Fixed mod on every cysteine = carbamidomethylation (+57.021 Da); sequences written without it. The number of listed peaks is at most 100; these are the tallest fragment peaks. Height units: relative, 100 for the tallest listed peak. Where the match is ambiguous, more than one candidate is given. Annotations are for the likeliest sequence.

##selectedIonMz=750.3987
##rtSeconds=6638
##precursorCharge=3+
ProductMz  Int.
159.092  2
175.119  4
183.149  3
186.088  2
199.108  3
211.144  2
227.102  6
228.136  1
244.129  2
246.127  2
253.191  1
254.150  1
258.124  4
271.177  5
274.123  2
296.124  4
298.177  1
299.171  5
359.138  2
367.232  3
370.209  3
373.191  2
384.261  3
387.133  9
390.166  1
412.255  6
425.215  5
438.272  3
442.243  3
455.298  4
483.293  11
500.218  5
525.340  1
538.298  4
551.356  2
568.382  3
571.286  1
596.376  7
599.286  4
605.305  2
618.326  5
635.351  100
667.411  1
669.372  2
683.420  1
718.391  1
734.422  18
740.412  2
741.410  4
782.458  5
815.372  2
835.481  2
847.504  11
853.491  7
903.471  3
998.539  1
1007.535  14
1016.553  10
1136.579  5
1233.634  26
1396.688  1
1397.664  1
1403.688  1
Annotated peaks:
175.12	y1 +R
425.22	y3 +SY
538.30	y4 +L
635.35	y5 +P
734.42	y6 +V
847.50	y7 +L
1007.54	y8 +C
1136.58	y9 +E
1233.63	y10 +P
1396.69	y11 +Y
186.09	b3 +AGG
299.17	b4 +L
412.26	b5 +L
483.29	b6 +A
596.38	b7 +L
782.46	b8 +W
853.49	b9 +A
1016.55	b10 +Y
618.33	y5-NH3
835.48	b9-H2O
998.54	b10-H2O
271.18	a4
384.26	a5
455.30	a6
568.38	a7
183.15	PL-CO internal
199.11	PE-CO internal
211.14	PL internal
227.10	PE internal
228.14	GGL internal
246.13	CL-CO internal
258.12	WA internal
274.12	CL internal
298.18	PLS internal
373.19	CLV internal
387.13	PEC internal
390.17	YPE internal
442.24	ALWA internal
500.22	PECL internal
599.29	PECLV internal
159.09	W immonium
Peptide: AGGLLALWAYPECLVPLSYR
Assignment confidence: 0.99
Modifications: only the fixed ones
Elemental formula: C106H161N25O27S
Monoisotopic mass: 2248.1714 Da
Precursor error: +1.3 ppm
Matched intensity: 88%
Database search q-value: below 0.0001
From protein: FAD dependent oxidoreductase domain-containing protein (SMACR_06593, A0A8S8ZTL9)
Measured neutral mass: 2248.174 Da
Stretches of unproven order: A1-G3, S18-Y19

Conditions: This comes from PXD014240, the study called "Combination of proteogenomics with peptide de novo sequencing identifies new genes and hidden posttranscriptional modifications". Sampled organism(s): Sordaria macrospora. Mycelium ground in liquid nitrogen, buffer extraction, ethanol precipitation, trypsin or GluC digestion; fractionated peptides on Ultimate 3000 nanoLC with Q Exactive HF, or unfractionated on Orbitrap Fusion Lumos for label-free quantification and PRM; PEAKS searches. Recorded for this sample: strain: R19027 (wild type); genotype: wild type; genome: PRJNA391581; material: mycelium; time: 7 days; medium: BMM liquid medium; method: trypsin digestion, pH 8. Enzyme: trypsin.